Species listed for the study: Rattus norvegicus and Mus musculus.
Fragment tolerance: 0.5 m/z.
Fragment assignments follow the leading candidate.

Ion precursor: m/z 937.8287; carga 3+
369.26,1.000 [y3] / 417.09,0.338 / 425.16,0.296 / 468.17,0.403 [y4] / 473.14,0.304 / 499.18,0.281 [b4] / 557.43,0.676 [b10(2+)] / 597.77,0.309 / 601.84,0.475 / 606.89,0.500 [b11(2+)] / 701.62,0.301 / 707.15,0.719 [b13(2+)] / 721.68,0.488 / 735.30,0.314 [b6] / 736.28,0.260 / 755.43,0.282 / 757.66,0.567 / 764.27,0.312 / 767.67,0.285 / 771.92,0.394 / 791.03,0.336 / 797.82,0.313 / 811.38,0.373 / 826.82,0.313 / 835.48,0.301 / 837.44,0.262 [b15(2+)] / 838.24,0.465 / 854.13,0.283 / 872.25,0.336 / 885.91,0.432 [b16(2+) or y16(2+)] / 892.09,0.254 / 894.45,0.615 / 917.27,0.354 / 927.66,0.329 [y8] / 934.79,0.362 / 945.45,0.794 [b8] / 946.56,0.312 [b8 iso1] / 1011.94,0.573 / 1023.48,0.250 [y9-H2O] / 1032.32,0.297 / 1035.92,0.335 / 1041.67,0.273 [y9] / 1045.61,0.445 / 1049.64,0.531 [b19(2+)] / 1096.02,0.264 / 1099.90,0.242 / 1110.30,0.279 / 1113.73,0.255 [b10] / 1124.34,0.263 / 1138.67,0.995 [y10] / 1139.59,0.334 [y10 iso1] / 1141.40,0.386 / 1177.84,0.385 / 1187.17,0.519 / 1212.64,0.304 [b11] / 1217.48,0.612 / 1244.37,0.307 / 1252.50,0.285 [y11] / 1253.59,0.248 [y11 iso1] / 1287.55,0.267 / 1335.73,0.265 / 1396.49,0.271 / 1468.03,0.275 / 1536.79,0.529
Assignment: NRDLHVPIPAVAEM(ox)NPNVNVFVPPR (prob. 99%)
PTMs: oxidation on M14; Monoisotopic mass: 2810.4650 Da; Precursor error: -0.3 ppm; Explained intensity: 38%; Bonds covered: 13 of 24; Precursor neutral mass: 2810.464 Da